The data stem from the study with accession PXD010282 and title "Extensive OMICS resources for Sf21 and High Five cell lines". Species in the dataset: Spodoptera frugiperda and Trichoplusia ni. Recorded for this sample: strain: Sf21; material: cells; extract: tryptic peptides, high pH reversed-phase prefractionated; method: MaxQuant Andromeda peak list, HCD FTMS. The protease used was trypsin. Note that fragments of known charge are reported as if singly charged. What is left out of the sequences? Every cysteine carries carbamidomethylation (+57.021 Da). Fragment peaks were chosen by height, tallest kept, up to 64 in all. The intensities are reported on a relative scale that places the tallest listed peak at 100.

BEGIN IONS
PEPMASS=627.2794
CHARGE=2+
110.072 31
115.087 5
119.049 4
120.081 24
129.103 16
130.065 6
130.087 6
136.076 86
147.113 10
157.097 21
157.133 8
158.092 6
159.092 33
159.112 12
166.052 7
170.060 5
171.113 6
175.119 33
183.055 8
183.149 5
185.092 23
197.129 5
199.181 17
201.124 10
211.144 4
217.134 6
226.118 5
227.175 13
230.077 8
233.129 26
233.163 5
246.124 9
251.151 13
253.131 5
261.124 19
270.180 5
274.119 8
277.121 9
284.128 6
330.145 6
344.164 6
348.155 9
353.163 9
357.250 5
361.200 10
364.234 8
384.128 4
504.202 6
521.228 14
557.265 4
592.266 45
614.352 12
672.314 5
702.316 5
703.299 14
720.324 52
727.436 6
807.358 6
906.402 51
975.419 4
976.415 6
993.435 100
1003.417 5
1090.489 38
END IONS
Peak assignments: 175.119 y1, 361.200 y2, 521.228 y3, 592.266 y4, 720.324 y5, 906.402 y6, 993.435 y7, 1090.489 y8, 261.124 b2, 348.155 b3, 158.092 y1-NH3, 504.202 y3-NH3, 703.299 y5-NH3, 975.419 y7-H2O, 976.415 y7-NH3, 330.145 b3-H2O, 233.129 a2, 157.097 int PS-CO, 185.092 int PS, 246.124 int SW-CO, 274.119 int SW, 136.076 imm Y, 159.092 imm W
Hits: {"YPSWQACWR": "99%"}
Mods: only the fixed ones
Chemical formula: C58H76N16O14S
Error: -0.4 ppm
Bond coverage: 8 of 8
Organism: Spodoptera frugiperda